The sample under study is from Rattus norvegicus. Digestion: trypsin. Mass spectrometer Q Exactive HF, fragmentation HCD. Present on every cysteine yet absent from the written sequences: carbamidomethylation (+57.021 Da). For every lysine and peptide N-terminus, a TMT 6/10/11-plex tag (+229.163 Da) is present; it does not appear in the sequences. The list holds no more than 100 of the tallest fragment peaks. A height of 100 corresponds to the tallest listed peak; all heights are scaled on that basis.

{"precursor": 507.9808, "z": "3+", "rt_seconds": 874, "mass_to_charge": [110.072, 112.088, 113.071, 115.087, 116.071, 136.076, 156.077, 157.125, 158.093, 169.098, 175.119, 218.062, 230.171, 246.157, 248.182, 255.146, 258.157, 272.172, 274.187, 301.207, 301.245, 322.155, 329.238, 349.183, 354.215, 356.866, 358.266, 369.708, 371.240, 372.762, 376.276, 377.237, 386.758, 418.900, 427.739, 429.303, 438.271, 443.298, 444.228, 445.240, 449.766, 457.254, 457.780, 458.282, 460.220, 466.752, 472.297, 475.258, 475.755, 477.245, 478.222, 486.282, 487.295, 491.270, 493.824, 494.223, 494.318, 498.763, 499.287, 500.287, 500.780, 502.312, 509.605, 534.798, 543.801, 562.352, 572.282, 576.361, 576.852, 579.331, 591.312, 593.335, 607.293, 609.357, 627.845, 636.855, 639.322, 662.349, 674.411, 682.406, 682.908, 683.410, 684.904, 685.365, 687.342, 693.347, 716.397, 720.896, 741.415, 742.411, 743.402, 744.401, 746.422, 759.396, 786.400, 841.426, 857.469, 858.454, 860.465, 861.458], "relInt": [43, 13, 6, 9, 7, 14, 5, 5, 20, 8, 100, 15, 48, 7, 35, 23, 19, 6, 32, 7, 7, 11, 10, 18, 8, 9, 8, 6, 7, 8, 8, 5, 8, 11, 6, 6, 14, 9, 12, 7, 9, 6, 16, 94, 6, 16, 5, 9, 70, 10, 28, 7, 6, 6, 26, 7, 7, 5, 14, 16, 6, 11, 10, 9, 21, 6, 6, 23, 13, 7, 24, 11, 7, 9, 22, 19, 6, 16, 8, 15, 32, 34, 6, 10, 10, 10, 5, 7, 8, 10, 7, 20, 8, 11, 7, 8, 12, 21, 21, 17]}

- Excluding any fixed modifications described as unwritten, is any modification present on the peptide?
  The answer is no.

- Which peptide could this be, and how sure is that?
  KNAIEHPVR
Conf.: firm

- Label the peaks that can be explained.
  imm H (110.072); imm R-NH3 (112.088); y(1)-NH3 (158.093); y(1) (175.119); intact tag (230.171); y(2) (274.187); y(3)-NH3 (354.215); y(3) (371.240); b(3)²⁺ (386.758); b(4)²⁺ (443.298); y(4)-NH3 (491.270); b(8)²⁺ (674.411)